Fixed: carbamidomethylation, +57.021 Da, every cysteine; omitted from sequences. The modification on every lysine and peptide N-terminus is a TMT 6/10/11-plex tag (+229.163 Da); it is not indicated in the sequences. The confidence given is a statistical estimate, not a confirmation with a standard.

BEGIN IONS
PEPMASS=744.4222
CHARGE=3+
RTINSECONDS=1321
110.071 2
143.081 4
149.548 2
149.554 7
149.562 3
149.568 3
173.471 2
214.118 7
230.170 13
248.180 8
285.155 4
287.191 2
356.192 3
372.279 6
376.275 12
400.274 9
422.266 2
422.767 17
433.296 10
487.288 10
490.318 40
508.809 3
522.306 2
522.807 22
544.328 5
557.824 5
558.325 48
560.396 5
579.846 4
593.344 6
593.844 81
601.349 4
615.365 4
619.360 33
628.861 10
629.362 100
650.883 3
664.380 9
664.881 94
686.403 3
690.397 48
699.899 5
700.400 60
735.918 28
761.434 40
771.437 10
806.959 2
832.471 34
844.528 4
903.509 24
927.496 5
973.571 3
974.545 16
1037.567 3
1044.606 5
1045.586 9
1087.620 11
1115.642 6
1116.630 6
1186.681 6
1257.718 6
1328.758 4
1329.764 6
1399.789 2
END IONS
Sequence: KAADEAAAAAAAAAEGGK, probability 99%
Mods: only the fixed ones; Elemental formula: C87[13C]12H166N23[15N]3O31; Calculated mass: 2230.2526 Da; Mass error: -3.5 ppm; Intensity explained: 86%; Backbone bonds with an ion: 14 of 17; From protein: Cytochrome oxidase c assembly-domain-containing protein (CTHT_0044980, G0S990); Protein positions: 334-351; Species: Chaetomium thermophilum; Measured neutral mass: 2230.245 Da
Ion assignments: int AA = 143.081 | int AAA = 214.118 | cleaved tag = 230.170 | int AAAA = 285.155 | y1 = 376.275 | b4²⁺ = 422.767 | y2 = 433.296 | b5²⁺ = 487.288 | y3 = 490.318 | b6²⁺ = 522.807 | b7²⁺ = 558.325 | b8²⁺ = 593.844 | y4-H2O = 601.349 | y4 = 619.360 | b9²⁺ = 629.362 | b10²⁺ = 664.881 | y5 = 690.397 | b11²⁺ = 700.400 | b12²⁺ = 735.918 | y6 = 761.434 | b13²⁺ = 771.437 | b14²⁺ = 806.959 | y7 = 832.471 | b4 = 844.528 | y8 = 903.509 | b5 = 973.571 | y9 = 974.545 | b6 = 1044.606 | y10 = 1045.586 | b7 = 1115.642 | b8 = 1186.681 | b9 = 1257.718 | b10 = 1328.758 | b10 M+1 = 1329.764 | b11 = 1399.789

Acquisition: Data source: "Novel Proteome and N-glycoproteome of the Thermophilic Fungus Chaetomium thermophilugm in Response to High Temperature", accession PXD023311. Derived from Thermochaetoides thermophila. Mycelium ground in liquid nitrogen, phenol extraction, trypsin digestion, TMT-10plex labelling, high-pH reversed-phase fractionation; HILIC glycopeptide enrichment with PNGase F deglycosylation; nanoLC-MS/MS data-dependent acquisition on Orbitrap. Sample conditions: strain: CGMCC 3.17990; material: mycelium; medium: CCM medium; time: 3 days growth; temperature: 30, 50 and 55 °C mixed in one TMT set; fraction: 16. Digestion protease: trypsin. Instrument: Q Exactive Plus (fragmentation by HCD).